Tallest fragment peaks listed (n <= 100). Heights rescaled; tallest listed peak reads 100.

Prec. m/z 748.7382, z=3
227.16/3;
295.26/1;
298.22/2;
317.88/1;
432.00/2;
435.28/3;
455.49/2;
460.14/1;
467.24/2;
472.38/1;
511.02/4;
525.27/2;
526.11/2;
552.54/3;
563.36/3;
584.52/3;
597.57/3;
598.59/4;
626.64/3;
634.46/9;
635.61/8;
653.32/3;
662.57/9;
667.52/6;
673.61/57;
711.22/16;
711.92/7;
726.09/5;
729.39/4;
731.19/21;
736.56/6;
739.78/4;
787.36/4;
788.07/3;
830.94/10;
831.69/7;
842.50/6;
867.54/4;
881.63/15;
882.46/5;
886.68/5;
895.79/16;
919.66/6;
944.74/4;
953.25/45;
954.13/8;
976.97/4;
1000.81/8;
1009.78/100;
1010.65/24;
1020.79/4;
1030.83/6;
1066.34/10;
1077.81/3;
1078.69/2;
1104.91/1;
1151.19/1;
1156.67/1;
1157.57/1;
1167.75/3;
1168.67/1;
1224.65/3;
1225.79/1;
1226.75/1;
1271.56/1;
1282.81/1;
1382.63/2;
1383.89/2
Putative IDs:
#1 ILLDESIHGVFTGLDAQHLR[Label:13C(6)15N(4)], probability 0.99
Modified residues: a heavy SILAC label on R20 | Formula: C94[13C]6H160N24[15N]4O30 | Theoretical neutral mass: 2243.1938 Da | Precursor mass error: -0.5 ppm | Explained intensity: 64% | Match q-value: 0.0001 | Protein's organism: Staphylococcus aureus | Observed mass: 2243.193 Da
Explained peaks:
* 227.16 = b2
* 435.28 = y3
* 511.02 = y9 2+
* 563.36 = y4
* 634.46 = y5
* 662.57 = y12 2+
* 673.61 = y18 3+
* 711.22 = y19 3+
* 731.19 = y13 2+
* 787.36 = y14 2+
* 830.94 = y15 2+
* 895.79 = y16 2+
* 919.66 = y8
* 953.25 = y17 2+
* 1009.78 = y18 2+
* 1030.83 = b19 2+
* 1066.34 = y19 2+
* 1167.75 = y10
* 1168.67 = y10 13C
* 1224.65 = b11
* 1225.79 = b11 13C

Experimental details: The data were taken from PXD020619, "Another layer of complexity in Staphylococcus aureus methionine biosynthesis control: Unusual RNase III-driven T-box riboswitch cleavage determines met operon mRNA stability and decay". The sample analysed here came from Staphylococcus aureus subsp. aureus str. Newman. The peptides come from proteins digested with trypsin. Low-resolution MS/MS; allow 0.5 m/z on fragment masses.